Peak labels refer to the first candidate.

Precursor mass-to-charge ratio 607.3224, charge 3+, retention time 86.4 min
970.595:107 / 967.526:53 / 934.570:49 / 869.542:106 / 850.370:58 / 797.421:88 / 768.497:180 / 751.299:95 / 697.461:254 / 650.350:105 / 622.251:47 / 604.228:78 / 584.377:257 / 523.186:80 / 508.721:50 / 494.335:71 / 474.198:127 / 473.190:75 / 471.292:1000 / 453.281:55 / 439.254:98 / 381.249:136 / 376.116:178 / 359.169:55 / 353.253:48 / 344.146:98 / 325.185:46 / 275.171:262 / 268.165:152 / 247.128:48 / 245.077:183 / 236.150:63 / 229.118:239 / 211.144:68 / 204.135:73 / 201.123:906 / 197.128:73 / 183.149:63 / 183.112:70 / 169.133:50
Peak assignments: y2 +GK = 204.135 | y3 +A = 275.171 | y5 +PV = 471.292 | y5++ = 236.150 | y6 +I = 584.377 | y7 +L = 697.461 | y8 +A = 768.497 | y9 +T = 869.542 | y10 +T = 970.595 | b2 +DL = 229.118 | b3 +D = 344.146 | b4 +E = 473.190 | b5 +M = 604.228 | b6 +F = 751.299 | b7 +V = 850.370 | a2 = 201.123 | int PV-CO = 169.133 | int IP-CO = 183.149 | int PV = 197.128 | int IP = 211.144 | int DE = 245.077 | int PVA = 268.165 | int PVAG = 325.185 | int DEM = 376.116 | int IPVA = 381.249 | int DEMF = 523.186
Proposed peptides: {"DLDEMFVTTALIPVAGK": "confident, 99%"}
Modifications: none
Elemental formula: C82H134N18O26S
Calculated mass: 1818.9437 Da
Precursor error: +0.9 ppm
Matched intensity: 84%
Source protein: SMP-30/Gluconolactonase/LRE-like region domain-containing protein (PSYICH_LOCUS5848, A0A9P0GCT3)
Residues: 202-218
Species: Psylliodes chrysocephalus
Observed mass: 1818.945 Da

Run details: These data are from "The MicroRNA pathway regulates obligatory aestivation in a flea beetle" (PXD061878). Derived from Psylliodes chrysocephalus. Sample details: material: whole body, adult females (pool of 4). Digest: trypsin. MS2 spectra: HCD, acquired on Q Exactive.